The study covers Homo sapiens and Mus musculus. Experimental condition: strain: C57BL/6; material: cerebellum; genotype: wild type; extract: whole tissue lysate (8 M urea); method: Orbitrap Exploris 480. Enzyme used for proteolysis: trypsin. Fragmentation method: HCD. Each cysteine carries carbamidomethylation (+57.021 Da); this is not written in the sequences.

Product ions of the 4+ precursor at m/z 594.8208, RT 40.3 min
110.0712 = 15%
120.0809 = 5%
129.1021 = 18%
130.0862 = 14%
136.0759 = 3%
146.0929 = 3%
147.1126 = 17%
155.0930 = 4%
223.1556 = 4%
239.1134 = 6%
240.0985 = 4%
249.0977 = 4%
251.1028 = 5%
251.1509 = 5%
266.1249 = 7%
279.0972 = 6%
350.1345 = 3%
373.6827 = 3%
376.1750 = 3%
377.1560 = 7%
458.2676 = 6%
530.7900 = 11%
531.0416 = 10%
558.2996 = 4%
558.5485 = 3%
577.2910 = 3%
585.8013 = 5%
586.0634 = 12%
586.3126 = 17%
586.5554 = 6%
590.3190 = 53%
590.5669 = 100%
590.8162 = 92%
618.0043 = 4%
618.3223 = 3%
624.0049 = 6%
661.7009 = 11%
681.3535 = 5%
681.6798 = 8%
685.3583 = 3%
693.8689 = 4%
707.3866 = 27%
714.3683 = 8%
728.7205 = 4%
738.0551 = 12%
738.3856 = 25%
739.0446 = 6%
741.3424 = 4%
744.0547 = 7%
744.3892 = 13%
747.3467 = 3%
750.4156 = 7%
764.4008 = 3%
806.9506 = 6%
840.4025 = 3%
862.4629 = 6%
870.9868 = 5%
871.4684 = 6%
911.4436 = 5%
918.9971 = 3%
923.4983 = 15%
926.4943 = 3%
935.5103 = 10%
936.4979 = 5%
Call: QQHIEQLLAERDLERAEVAK (90%)
Formula: C101H170N32O34 | Precursor error: -0.7 ppm | Intensity explained: 71% | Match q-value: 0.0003 | Observed mass: 2375.254 Da
Ions assigned:
110.0712	immonium H
129.1021	y1-H2O
130.0862	y1-NH3
147.1126	y1
223.1556	internal HI-CO
239.1134	b2-H2O
240.0985	b2-NH3
251.1509	internal HI
266.1249	internal QH
373.6827	b6-H2O²⁺
376.1750	b3-H2O
377.1560	b3-NH3
458.2676	y8²⁺
530.7900	y18⁴⁺
531.0416	y18⁴⁺+i
590.3190	precursor-H2O⁴⁺
590.5669	precursor-NH3⁴⁺
590.8162	precursor-NH3⁴⁺+i
624.0049	y16³⁺
661.7009	y17³⁺
685.3583	y12-NH3²⁺
693.8689	y12²⁺
707.3866	y18³⁺
744.0547	b19³⁺
744.3892	b19³⁺+i
747.3467	b6-NH3
750.4156	y13²⁺
806.9506	y14²⁺
862.4629	y15-NH3²⁺
870.9868	y15²⁺
926.4943	y16-H2O²⁺
935.5103	y16²⁺